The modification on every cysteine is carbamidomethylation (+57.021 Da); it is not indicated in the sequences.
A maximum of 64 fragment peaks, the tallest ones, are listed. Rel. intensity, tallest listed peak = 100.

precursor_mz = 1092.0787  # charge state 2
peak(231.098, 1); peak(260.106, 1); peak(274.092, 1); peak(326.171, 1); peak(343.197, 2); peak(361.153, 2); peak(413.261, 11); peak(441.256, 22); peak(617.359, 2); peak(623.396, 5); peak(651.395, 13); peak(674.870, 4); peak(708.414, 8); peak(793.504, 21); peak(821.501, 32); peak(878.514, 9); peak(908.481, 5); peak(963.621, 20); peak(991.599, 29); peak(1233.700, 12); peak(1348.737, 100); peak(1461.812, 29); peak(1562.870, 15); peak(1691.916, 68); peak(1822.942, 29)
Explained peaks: 441.256 [b5] | 651.395 [b7] | 708.414 [b8] | 821.501 [b9] | 878.514 [b10] | 991.599 [b11] | 1233.700 [b14] | 617.359 [b14^2] | 1348.737 [b15] | 674.870 [b15^2] | 1461.812 [b16] | 1562.870 [b17] | 1691.916 [b18] | 1822.942 [b19] | 343.197 [y3-H2O] | 413.261 [a5] | 623.396 [a7] | 793.504 [a9] | 231.098 [int. TE] | 260.106 [int. MQ] | 361.153 [int. MQT]
Assignment: RGGAVPIGIGIGNADITEMQTI
Estimated probability: 0.99
Close rivals: none close
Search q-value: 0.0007
From protein: Collagen alpha-3(VI) chain (COL6A3, P12111)
Position in protein: 1157-1178
Protein's organism: Homo sapiens
Specificity: one end was not made by the enzyme
Stretches of unproven order: R1-V5, P6-I7, G12-A14, Q20-I22

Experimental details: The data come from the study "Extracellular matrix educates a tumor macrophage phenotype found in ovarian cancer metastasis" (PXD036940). Organism(s): Homo sapiens. The study asks whether the tumor extracellular matrix directly educates tumor-associated macrophage phenotypes in ovarian cancer omental metastasis. Patient metastatic tissues were decellularized, and their ECM composition was profiled by ECM-focused proteomics; these profiles were grouped into ECM composition groups and related to disease score and immune cell counts. Monocytes were then cultured on the decellularized tissues. Sample conditions: clinical group: ovarian cancer metastasis; extract: ECM enrichment, urea solubilization, trypsin digest. Digestion was done with trypsin. The mass spectrometer used for acquisition was Q Exactive.